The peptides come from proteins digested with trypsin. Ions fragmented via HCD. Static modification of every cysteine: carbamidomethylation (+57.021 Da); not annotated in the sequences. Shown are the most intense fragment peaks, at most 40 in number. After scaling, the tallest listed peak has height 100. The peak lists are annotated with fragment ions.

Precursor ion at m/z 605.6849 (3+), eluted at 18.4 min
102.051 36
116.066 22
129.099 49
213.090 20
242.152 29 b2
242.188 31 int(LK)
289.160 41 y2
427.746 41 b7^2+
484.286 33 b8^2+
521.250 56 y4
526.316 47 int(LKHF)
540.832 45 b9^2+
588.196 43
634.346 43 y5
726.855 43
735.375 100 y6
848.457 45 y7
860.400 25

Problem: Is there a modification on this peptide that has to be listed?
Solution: Modifications to report: none.

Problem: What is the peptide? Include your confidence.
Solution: LQLKHFSLLTIMTNR, probability 99%

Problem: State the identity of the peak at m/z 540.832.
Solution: m/z 540.832: b9^2+, the first 9 residues (LQLKHFSLL), charge 2+.

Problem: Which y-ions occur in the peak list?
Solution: y2, y4, y5, y6 and y7.

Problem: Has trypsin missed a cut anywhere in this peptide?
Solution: No cut occurred after K4, so the count is 1.

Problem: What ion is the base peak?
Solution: At m/z 735.375: y6, corresponding to the last 6 residues (TIMTNR), charge 1+.